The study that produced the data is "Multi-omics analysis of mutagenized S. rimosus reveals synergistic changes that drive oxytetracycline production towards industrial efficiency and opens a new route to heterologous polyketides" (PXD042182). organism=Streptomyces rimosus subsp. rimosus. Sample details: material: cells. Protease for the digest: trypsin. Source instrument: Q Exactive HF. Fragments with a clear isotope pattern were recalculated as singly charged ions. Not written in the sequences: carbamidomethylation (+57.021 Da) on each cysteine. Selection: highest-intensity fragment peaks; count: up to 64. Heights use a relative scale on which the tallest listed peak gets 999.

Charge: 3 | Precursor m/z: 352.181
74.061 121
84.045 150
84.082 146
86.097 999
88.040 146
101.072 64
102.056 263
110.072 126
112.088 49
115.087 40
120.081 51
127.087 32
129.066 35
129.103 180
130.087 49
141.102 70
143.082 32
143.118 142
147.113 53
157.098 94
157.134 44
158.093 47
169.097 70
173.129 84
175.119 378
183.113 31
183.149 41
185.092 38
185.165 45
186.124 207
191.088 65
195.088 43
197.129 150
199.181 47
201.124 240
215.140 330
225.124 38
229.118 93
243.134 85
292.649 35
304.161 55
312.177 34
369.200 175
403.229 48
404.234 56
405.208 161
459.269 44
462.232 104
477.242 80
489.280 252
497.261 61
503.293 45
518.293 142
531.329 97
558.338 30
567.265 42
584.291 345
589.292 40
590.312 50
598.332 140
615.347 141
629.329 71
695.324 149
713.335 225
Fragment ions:
y1 175.119
y2 312.177
y3 369.200
y4 497.261
y5 584.291
y5²⁺ 292.649
y6 713.335
b2 229.118
y1-NH3 158.093
y5-NH3 567.265
y6-H2O 695.324
a2 201.124
imm. E-H2O 84.045
imm. L/I 86.097
imm. Q 101.072
imm. E 102.056
imm. H 110.072
imm. R-NH3 112.088
Proposed sequence: VELESQGHR
Conf.: 99%
Also possible: none
Elemental formula: C43H71N15O16; Cleavages seen: 7 of 8